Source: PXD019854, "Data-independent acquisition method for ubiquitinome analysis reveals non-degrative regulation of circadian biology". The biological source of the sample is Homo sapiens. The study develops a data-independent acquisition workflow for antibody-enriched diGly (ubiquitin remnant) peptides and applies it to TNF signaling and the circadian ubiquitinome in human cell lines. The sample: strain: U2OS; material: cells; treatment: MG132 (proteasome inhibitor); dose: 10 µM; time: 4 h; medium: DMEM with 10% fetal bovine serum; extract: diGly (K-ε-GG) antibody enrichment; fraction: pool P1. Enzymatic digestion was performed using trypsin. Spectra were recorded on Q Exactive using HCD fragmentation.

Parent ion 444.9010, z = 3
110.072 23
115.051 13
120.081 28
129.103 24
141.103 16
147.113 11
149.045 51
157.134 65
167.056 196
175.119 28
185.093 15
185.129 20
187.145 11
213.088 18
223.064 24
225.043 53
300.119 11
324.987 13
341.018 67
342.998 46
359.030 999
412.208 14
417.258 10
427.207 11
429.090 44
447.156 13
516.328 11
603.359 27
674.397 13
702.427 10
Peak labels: 157.13 [a2] | 175.12 [y1] | 185.13 [b2] | 417.26 [y2] | 516.33 [y3] | 603.36 [y4] | 702.43 [y5]
First choice: ALPDSM(ox)VSVK(gg)R [good]
Modified residues: oxidation on M6 and a diglycine remnant of ubiquitin on K10 | Molecular formula: C55H97N17O19S | Precursor error: -4.2 ppm | Matched intensity: 9% | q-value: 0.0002 | Stretches of unproven order: A1-L2, P3-M6